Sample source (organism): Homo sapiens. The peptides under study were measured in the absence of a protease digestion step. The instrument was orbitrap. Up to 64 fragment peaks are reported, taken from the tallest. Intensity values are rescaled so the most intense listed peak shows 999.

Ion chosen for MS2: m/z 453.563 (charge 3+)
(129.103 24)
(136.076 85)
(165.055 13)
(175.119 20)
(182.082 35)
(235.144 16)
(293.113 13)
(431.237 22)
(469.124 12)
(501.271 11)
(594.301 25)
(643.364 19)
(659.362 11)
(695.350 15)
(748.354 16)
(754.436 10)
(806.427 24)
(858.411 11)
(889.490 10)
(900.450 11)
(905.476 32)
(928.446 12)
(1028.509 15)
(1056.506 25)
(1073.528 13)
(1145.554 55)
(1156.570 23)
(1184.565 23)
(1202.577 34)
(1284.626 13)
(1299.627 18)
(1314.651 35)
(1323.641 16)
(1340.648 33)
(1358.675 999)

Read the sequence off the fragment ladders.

The precursor at m/z 453.563, charge 3+, has a neutral mass of 1357.667 Da.

y ions, from the C-terminus, starting at water plus a proton (19.018):
y1 175.119: +156.101 = R
y3 431.237: +256.118 = a gap consistent with Q + Q
y4 594.301: +163.064 = Y
y5 695.350: +101.049 = T
y6 858.411: +163.061 = Y
y8 1145.554: +287.143 = a gap consistent with M + R, or T + W
Step from the last y ion to MH+: 213.12 = a gap consistent with G + R, or N + V

b series, N-terminal residue first, counted from a proton (1.007):
b? 501.271: +500.264 = a stretch of undetermined residues
b? 928.446: +427.175 = a stretch of undetermined residues
b? 1056.506: +128.060 = Q
b? 1184.565: +128.059 = Q
End of the b ladder to MH+ - H2O: 156.10 = R

The steps fix [213.12][287.143]YTYQQR, where a mass stands for residues that they leave open.

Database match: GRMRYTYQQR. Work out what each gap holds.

The gap of 213.12 is GR, calculated 213.123.
The gap of 287.143 is MR, calculated 287.142.
The whole peptide comes to 1357.667 Da, against 1357.667 measured.

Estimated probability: 0.99
Fragment assignments: 136.076 = imm Y, 175.119 = y1, 431.237 = y3, 501.271 = b4, 594.301 = y4, 695.350 = y5, 748.354 = b6-NH3, 858.411 = y6, 900.450 = a7, 928.446 = b7, 1028.509 = a8, 1056.506 = b8, 1145.554 = y8, 1156.570 = a9, 1184.565 = b9, 1284.626 = y9-NH3, 1358.675 = precursor